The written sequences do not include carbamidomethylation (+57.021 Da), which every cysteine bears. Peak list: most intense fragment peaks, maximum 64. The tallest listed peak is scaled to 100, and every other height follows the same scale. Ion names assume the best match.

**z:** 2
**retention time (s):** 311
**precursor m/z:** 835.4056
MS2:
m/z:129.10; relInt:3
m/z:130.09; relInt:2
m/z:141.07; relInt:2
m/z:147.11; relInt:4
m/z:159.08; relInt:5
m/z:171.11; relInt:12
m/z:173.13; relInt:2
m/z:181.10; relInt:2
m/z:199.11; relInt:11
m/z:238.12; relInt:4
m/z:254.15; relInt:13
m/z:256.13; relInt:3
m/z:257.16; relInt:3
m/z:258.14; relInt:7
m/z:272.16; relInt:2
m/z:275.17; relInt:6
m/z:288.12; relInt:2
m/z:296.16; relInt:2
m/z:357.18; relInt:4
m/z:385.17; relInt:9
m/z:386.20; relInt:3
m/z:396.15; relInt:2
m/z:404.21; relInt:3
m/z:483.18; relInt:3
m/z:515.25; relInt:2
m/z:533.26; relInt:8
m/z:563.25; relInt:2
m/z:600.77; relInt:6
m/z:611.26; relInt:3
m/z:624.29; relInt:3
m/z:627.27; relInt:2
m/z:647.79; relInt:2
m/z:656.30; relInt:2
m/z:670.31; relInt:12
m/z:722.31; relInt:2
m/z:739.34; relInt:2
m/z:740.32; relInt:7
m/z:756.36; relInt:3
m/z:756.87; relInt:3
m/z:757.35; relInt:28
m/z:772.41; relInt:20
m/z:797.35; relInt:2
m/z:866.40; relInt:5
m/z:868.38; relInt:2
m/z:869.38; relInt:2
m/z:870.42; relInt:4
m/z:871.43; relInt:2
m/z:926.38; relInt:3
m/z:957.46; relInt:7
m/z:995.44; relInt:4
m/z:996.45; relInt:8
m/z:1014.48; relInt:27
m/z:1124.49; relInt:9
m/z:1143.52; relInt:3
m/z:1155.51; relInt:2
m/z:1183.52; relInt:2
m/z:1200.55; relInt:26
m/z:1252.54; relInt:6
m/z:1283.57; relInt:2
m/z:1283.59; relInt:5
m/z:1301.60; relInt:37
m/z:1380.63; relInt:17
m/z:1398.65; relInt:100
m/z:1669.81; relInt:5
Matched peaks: y(1) 147.11 | y(2) 275.17 | y(3) 404.21 | y(4) 533.26 | y(5) 670.31 | y(6) 757.35 | y(7) 870.42 | y(8) 957.46 | y(9) 1014.48 | y(10) 1143.52 | y(11) 1200.55 | y(11)++ 600.77 | y(12) 1301.60 | y(13) 1398.65 | y(14)++ 756.36 | b(2) 159.08 | b(3) 272.16 | y(1)-H2O 129.10 | y(1)-NH3 130.09 | y(2)-H2O 257.16 | y(2)-NH3 258.14 | y(3)-H2O 386.20 | y(4)-H2O 515.25 | y(6)-H2O 739.34 | y(6)-NH3 740.32 | y(10)-H2O++ 563.25 | y(11)-NH3 1183.52 | y(12)-H2O 1283.59 | y(13)-H2O 1380.63 | b(2)-H2O 141.07 | b(3)-H2O 254.15 | internal PT-CO 171.11 | internal PT-H2O 181.10 | internal PT 199.11 | internal PTG-H2O 238.12 | internal PTG 256.13 | internal TGE 288.12 | internal PTGE 385.17 | internal HEE 396.15 | internal SHEE 483.18
Call: ASLPTGEGSISHEEQK - firm, 99%
Mods: none
Elemental formula: C69H112N20O28
Error: +0.7 ppm
Explained intensity: 80%
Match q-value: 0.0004
Observed mass: 1668.797 Da
Order taken from the database: A1-S2

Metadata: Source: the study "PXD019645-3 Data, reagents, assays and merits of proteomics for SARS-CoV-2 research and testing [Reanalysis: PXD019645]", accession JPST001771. The proteins underwent trypsin digestion. Spectra from Orbitrap Fusion Lumos.